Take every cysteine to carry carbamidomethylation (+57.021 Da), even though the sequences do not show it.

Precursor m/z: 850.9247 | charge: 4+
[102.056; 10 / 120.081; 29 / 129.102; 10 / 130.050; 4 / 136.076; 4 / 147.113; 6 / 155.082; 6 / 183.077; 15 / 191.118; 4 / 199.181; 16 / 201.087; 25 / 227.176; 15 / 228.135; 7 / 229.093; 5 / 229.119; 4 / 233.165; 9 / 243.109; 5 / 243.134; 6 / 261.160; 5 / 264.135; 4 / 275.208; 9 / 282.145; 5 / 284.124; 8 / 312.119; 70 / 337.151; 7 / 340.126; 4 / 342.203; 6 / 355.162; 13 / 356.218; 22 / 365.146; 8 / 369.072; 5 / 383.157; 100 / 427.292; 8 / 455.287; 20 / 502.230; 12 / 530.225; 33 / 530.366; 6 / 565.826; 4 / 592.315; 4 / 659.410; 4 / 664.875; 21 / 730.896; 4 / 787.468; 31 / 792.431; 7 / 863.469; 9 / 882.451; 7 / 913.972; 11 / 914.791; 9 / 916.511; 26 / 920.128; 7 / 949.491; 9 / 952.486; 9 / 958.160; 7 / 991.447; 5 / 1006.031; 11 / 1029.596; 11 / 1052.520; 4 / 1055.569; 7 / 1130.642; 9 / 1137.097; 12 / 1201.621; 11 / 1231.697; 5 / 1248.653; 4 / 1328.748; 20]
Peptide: (pyro)-QAEAFLNNQEYVLAHTEMPTTLEGAEAAIKK
Estimated confidence: almost certain
Also possible: n/a
Theoretical neutral mass: 3399.6657 Da; Cleavages seen: 21 of 30; Species: Homo sapiens; Observed mass: 3399.670 Da; Stretches of unproven order: Q1-A2, N7-Q9, H15-M18, G24-A25, A27-I29
Peak labels: 383.157 [b4], 312.119 [b3], 530.225 [b5], 787.468 [y8], 120.081 [imm F], 916.511 [y9], 201.087 [int. AE], 664.875 [y13(2+)], 1328.748 [y13], 183.077 [b2], 355.162 [a4], 1137.097 [y21(2+)], 502.230 [a5], 1006.031 [y19(2+)], 913.972 [y17(2+)], 1029.596 [y10], 1201.621 [y22(2+)], 102.056 [imm E], 129.102 [y1-H2O], 233.165 [int. FL-CO], 275.208 [y2], 1130.642 [y11], 949.491 [y18(2+)], 365.146 [b4-H2O], 284.124 [a3], 1055.569 [y20(2+)], 920.128 [y25(3+)], 228.135 [int. LN], 147.113 [y1], 530.366 [y5], 155.082 [a2], 243.134 [int. LE], 229.093 [int. NN], 1231.697 [y12], 261.160 [int. FL], 243.109 [int. NQ], 659.410 [y6], 136.076 [imm Y], 565.826 [y11(2+)]

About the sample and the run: This sample is of Homo sapiens origin. Sample conditions: material: kidney tissue; method: LC-MS/MS, Q Exactive HF. Proteins were cut into peptides with trypsin. Fragmented by HCD.